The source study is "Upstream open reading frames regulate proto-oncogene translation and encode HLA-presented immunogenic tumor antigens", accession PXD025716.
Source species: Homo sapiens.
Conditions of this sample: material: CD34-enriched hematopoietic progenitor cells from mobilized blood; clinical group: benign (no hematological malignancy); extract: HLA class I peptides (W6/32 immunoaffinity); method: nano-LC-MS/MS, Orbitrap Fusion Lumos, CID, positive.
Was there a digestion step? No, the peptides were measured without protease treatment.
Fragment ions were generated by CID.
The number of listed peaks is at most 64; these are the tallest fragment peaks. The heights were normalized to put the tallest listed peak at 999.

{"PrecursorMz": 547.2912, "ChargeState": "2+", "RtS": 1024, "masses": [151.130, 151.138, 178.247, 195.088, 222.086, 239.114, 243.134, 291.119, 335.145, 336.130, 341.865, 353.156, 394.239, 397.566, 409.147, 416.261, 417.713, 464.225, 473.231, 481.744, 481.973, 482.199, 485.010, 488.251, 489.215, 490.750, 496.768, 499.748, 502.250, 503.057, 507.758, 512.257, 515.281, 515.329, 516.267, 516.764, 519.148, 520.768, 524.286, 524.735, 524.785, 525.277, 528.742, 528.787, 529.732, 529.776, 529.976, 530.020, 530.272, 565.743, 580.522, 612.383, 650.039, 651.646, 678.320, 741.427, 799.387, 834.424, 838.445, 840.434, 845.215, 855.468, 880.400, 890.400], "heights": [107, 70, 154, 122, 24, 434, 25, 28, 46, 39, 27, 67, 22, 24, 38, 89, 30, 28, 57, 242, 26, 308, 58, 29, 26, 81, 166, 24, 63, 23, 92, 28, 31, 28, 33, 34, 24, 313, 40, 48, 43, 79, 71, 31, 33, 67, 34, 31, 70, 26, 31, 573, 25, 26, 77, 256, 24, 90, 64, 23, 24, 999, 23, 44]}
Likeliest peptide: THNEPVRQL (99%)
PTMs: none
Theoretical neutral mass: 1092.5676 Da
Protein: Exopolyphosphatase PRUNE1 (PRUNE1, Q86TP1)
Species: Homo sapiens
Precursor neutral mass: 1092.568 Da
Marked peaks: b2 239.114 | y2-NH3 243.134 | b3-H2O 335.145 | b3-NH3 336.130 | b3 353.156 | y3 416.261 | b7 2+ 417.713 | b8-NH3 2+ 473.231 | b8 2+ 481.744 | b4 482.199 | y8-NH3 2+ 488.251 | y8 2+ 496.768 | y4 515.329 | y5 612.383 | b6 678.320 | y6 741.427 | b7 834.424 | y7-NH3 838.445 | y7 855.468